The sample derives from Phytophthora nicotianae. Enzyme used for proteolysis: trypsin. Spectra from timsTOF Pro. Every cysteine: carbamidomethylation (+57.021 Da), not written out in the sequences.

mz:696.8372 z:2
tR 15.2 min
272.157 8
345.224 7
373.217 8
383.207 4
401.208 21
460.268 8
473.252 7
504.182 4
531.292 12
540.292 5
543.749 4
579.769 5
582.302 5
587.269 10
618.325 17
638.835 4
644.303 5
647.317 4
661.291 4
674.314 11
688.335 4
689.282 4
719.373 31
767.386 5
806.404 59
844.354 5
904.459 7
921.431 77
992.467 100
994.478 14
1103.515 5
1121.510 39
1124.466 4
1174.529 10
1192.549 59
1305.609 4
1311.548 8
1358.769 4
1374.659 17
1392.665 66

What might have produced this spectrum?
SLAEADSTSAN[Deamidated]GLR
Confidence: high

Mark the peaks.
  345.224 y(3)
  531.292 y(5)
  618.325 y(6)
  719.373 y(7)
  806.404 y(8)
  921.431 y(9)
  992.467 y(10)
  1121.510 y(11)
  1192.549 y(12)
  272.157 b(3)
  401.208 b(4)
  587.269 b(6)
  1103.515 y(11)-18
  1174.529 y(12)-18
  1392.665 p